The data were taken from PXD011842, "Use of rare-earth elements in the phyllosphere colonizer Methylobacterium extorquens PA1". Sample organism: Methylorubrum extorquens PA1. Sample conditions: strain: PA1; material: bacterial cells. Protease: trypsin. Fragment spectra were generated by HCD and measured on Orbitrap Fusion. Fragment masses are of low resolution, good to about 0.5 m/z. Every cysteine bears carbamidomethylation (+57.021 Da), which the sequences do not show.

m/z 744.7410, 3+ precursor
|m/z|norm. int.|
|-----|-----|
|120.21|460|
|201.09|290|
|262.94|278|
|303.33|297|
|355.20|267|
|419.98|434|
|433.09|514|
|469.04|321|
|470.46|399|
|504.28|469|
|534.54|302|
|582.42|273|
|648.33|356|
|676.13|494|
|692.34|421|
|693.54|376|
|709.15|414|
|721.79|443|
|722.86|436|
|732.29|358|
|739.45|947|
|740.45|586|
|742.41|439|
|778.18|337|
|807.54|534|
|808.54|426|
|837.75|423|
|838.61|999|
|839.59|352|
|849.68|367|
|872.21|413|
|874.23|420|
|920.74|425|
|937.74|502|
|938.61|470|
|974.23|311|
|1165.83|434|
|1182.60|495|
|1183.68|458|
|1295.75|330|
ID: LRDLAGLVVIDFIDMEEKR
Probability correct: 0.99
Modifications: none
Formula: C99H166N26O30S
Calculated monoisotopic mass: 2231.1984 Da
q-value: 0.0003
Source protein: Ribonuclease E (rne, A0AAX3WBP7)
Organism: Methylorubrum extorquens
Stretches of unproven order: L1-L7, M15-E17, K18-R19
Assigned peaks:
120.21 immonium F
303.33 y2
419.98 b8²⁺
534.54 y8²⁺
648.33 y10²⁺
692.34 y5
739.45 b7
740.45 b7+i
807.54 y6
838.61 b8
839.59 b8+i
920.74 y7
937.74 b9
1165.83 b11
1182.60 y9
1183.68 y9+i
1295.75 y10